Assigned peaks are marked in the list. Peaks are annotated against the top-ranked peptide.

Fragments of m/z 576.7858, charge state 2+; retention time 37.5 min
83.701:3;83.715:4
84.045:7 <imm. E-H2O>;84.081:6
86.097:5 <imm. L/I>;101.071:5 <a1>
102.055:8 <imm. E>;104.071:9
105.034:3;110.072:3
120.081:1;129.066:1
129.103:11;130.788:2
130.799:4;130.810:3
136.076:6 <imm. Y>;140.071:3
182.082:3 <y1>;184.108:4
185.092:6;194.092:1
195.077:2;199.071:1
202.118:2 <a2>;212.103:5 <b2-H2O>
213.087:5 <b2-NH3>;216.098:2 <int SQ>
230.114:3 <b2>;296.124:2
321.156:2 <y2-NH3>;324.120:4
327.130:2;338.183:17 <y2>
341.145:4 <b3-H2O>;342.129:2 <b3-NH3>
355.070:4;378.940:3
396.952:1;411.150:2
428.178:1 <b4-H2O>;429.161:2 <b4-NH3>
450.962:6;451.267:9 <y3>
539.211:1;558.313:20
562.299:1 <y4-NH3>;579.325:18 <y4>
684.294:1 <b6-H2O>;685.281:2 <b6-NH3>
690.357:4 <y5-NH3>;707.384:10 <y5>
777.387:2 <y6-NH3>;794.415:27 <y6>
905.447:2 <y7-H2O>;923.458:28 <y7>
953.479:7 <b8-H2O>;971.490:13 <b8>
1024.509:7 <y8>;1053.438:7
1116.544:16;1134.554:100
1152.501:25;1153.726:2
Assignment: QTESQQIRY
Probability: 99%
Alternatives: nothing close
Formula: C48H77N15O18
Monoisotopic mass: 1151.5571 Da
Intensity explained: 44%
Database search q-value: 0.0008
From protein: Polyamine-transporting ATPase 13A3 (ATP13A3, Q9H7F0)
Protein positions: 131-139
Observed mass: 1151.557 Da

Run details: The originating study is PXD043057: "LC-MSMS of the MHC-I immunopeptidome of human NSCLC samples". The sample analysed here came from Homo sapiens. Sample conditions: material: lung tumor tissue; clinical group: non-small cell lung carcinoma; extract: MHC class I immunoprecipitation (W6/32), eluted peptides. Proteolytic digestion was not part of the sample preparation. MS used: orbitrap.